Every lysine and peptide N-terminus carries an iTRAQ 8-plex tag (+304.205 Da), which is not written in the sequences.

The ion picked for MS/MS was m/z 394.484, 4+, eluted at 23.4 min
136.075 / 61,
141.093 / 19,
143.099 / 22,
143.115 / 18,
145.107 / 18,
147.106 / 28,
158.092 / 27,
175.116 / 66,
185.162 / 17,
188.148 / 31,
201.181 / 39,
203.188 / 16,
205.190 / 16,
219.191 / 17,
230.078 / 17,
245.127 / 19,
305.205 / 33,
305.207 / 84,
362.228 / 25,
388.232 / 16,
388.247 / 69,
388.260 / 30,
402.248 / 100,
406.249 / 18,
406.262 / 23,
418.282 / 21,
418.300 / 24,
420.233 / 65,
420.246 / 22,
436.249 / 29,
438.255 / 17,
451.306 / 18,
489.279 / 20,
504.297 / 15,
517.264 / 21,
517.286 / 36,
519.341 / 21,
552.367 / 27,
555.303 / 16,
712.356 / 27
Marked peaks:
136.075 Y immonium
420.233 b(1)
552.367 y(2)
555.303 a(2)
712.356 b(3)
Sequence: DYEVVLTK
Estimated probability: 0.90
Modifications: only the fixed ones
Monoisotopic mass: 1573.9177 Da
Matched intensity: 16%
Bond coverage: 3 of 7
Source protein: Probable thymidylate kinase (tmk, A0A097QTS1)
Organism: Thermococcus eurythermalis
Measured neutral mass: 1573.907 Da

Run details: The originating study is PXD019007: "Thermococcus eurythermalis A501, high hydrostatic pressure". The sample material stems from Thermococcus eurythermalis. Quantitative proteomics of the hyperthermophilic, piezophilic archaeon Thermococcus eurythermalis A501 under extreme stresses, here high hydrostatic pressure. Cells grown at 40 MPa (at 85°C and 95°C) were compared with the optimal condition (85°C, pH 7, 2.3% NaCl, 10 MPa), using quadruplicate cultures and 8-plex iTRAQ labelling. The enzyme used for digestion was trypsin. The instrument was TripleTOF 5600.